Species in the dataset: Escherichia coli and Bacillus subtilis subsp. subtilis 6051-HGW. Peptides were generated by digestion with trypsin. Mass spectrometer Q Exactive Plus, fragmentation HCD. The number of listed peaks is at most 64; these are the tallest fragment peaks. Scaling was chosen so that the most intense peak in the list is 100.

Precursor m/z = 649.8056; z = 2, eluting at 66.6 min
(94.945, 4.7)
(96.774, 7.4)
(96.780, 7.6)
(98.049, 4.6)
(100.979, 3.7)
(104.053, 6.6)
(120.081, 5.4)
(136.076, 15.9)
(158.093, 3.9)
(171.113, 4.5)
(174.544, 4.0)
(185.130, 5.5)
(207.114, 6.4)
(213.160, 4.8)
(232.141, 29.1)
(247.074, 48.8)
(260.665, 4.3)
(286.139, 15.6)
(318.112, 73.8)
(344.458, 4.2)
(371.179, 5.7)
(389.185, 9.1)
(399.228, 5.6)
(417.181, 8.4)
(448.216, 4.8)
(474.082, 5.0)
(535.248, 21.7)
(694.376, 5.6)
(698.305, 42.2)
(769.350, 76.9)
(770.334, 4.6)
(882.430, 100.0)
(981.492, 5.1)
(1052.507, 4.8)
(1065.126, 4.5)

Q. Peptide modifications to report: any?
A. No modifications to list.

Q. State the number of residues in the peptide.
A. The peptide has 12 residues.

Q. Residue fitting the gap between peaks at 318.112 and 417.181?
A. Peak-to-peak difference 99.069; matches valine (V), residue mass 99.068.

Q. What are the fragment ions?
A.
m/z 232.141: y2 +GR
m/z 448.216: y4 +TD
m/z 535.248: y5 +S
m/z 698.305: y6 +Y
m/z 769.350: y7 +A
m/z 882.430: y8 +L
m/z 981.492: y9 +V
m/z 247.074: b2 +MD
m/z 318.112: b3 +A
m/z 417.181: b4 +V
m/z 158.093: y1-NH3
m/z 389.185: a4
m/z 171.113: internal-AV
m/z 185.130: internal-LA
m/z 213.160: internal-VL
m/z 286.139: internal-DAV
m/z 104.053: imm(M)
m/z 136.076: imm(Y)

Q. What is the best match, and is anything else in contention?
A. MDAVLAYSTDGR [confident]

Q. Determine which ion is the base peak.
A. m/z 882.430 corresponds to y8, i.e. the last 8 residues (LAYSTDGR), charge 1+.

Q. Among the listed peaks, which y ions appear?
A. y2, y4, y5, y6, y7, y8 and y9.